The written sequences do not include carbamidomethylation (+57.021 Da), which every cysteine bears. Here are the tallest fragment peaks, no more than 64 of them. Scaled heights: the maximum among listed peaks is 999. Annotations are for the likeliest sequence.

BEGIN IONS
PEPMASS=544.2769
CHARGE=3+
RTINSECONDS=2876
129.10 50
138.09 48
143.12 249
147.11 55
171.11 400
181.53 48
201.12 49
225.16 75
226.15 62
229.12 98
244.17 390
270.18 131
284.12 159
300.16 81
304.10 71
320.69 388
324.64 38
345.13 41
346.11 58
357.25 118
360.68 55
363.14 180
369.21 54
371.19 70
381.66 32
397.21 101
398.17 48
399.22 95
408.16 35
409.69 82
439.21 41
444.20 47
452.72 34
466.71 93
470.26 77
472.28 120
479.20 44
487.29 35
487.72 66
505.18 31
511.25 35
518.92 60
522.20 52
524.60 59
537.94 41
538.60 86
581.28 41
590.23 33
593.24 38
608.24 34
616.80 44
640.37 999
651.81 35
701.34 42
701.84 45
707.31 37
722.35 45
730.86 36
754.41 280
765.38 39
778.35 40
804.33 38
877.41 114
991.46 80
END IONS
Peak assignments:
- y1-H2O, 129.10
- y1, 147.11
- y2-H2O, 226.15
- y2, 244.17
- int. EIG, 300.16
- int. DGQP, 398.17
- y8(2+), 439.21
- b4, 470.26
- y9-NH3(2+), 487.72
- parent-NH3(3+), 538.60
- y11(2+), 581.28
- b6, 640.37
- b7, 754.41
- y7, 778.35
- y8, 877.41
- y9, 991.46
Candidate peptides: {"LNEIGLNVSM(ox)DGQPK": "medium, 75%"}
Neutral mass: 1629.809 Da

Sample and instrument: The sample originates from Homo sapiens. The sample: strain: K562; material: whole cells; treatment: in vivo crosslinking with DSBSO; dose: 2 mM DSBSO; extract: DBCO bead affinity enrichment of crosslinked peptides, size exclusion fractionation; fraction: SEC fraction 10. The protease used was trypsin. The instrument in this experiment was Orbitrap Eclipse; ions were fragmented by HCD.